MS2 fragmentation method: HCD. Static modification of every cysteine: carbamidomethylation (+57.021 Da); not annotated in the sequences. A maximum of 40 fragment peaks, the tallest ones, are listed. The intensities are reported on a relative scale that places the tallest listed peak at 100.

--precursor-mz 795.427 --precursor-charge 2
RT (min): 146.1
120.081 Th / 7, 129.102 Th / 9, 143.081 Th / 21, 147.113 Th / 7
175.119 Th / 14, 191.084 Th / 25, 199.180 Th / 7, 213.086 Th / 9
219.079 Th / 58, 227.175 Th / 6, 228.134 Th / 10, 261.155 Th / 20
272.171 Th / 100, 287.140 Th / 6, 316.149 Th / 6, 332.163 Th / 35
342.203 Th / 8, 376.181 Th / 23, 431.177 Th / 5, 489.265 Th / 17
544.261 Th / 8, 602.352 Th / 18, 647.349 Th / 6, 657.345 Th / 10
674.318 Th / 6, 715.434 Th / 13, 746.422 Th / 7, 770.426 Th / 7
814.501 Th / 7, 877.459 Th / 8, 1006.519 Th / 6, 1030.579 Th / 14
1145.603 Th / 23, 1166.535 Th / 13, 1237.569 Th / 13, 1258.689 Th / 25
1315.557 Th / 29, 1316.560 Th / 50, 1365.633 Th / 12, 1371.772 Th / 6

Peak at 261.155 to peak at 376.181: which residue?
It works out to 115.026, which fits aspartate (D) (residue mass 115.027).

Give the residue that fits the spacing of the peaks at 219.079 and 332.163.
With a residue mass of 113.084, leucine or isoleucine (L/I) matches the gap of 113.084.

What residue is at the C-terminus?
Lysine, symbol K.

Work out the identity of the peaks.
219.079: b(2), 332.163: b(3), 191.084: a(2), 1258.689: y(11), 1145.603: y(10), 376.181: y(3), 261.155: y(2), 602.352: y(5), 489.265: y(4), 1030.579: y(9), 715.434: y(6), 129.102: y(1)-H2O, 342.203: int ILD, 814.501: y(7), 147.113: y(1), 199.180: int IL-CO, 316.149: int LDS, 227.175: int IL, 1371.772: y(12), 431.177: int DSEV

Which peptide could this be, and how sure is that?
SMILDSEVLLIDNK
How sure: 0.99

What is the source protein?
DNA ligase 3 (LIG3, P49916), residues 554 to 567.

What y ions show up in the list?
y1, y2, y3, y4, y5, y6, y7, y9, y10, y11 and y12.

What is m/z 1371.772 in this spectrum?
m/z 1371.772 is due to y(12), that is, the last 12 residues (ILDSEVLLIDNK), charge 1+.